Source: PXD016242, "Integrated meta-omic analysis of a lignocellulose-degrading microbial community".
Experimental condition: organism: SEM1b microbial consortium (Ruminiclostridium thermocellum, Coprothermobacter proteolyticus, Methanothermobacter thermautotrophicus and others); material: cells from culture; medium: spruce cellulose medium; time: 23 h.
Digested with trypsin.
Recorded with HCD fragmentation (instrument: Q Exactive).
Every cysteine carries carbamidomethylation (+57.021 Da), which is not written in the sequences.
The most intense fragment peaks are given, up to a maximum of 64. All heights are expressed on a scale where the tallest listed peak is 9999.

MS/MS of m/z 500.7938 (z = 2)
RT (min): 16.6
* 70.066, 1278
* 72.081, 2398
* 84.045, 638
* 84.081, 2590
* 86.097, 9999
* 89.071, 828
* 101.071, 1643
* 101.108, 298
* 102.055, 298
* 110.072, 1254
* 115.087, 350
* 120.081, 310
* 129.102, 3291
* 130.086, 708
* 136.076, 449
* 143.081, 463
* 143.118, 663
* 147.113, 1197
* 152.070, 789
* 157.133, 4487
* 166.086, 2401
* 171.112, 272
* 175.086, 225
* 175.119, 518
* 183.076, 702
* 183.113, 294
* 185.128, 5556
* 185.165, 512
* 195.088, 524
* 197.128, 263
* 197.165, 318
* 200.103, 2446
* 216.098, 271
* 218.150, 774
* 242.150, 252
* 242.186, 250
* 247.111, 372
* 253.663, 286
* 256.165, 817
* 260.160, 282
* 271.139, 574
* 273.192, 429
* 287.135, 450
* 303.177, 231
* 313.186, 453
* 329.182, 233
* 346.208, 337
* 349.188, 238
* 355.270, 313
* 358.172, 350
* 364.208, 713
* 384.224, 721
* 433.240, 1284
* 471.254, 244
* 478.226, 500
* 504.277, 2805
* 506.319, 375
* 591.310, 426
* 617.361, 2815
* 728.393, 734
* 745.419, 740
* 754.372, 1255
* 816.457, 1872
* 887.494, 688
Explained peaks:
  84.045 Q-NH3 immonium
  84.081 K-NH3 immonium
  86.097 L/I immonium
  101.071 Q immonium
  101.108 K immonium
  115.087 int. AA-CO
  129.102 y1-H2O
  130.086 y1-NH3
  143.081 int. AA
  147.113 y1
  157.133 a2
  185.128 b2
  200.103 int. AQ
  216.098 int. SQ
  218.150 y2
  242.150 int. QI
  256.165 b3
  271.139 int. AAQ
  287.135 int. ASQ
  313.186 int. AQI
  329.182 y3-NH3
  346.208 y3
  358.172 int. ASQA
  364.208 y7-H2O^2
  384.224 b4
  433.240 y4
  504.277 y5
  617.361 y6
  728.393 y7-NH3
  745.419 y7
  816.457 y8
  887.494 y9
Putative IDs:
  LAAQIASQAK, 0.99
Modified residues: none
Formula: C43H77N13O14
Theoretical neutral mass: 999.5713 Da
Explained intensity: 72%
Bond coverage: 9 of 9
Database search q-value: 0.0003
Neutral mass: 999.573 Da